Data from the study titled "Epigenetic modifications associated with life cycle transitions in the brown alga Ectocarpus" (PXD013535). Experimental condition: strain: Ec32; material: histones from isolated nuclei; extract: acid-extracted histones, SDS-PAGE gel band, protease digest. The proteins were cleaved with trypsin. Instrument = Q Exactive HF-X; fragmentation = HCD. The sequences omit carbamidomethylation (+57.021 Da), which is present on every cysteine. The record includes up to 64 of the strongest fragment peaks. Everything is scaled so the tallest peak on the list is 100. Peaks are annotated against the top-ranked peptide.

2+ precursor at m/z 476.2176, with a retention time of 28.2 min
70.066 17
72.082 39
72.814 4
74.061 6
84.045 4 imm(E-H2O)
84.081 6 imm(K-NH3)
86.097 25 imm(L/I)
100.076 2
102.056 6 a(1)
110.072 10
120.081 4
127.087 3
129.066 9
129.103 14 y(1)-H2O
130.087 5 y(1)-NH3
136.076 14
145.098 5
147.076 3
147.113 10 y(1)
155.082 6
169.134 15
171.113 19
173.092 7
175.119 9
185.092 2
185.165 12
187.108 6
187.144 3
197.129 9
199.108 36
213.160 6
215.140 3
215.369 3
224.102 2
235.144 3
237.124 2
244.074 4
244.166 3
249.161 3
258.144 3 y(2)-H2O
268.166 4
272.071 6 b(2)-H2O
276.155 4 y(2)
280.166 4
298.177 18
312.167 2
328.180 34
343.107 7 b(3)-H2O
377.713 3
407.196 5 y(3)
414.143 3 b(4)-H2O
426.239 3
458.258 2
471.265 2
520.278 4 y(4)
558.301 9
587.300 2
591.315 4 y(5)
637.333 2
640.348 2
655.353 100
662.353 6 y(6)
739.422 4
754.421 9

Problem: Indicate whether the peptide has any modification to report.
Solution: The answer is no.

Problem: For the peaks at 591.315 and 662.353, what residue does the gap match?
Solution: A gap of 71.038 fits alanine (A), residue mass 71.037.

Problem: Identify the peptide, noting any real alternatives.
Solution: ECAAIMEK
Assignment confidence: 99%
Next best: none close
Likely co-fragmented peptide: TPVPSAAGPR (2+, m/z 476.76): 175.119 [y(1)] | 199.108 [b(2)] | 298.177 [b(3)] | 471.265 [y(5)] | 558.301 [y(6)] | 655.353 [y(7)] | 754.421 [y(8)]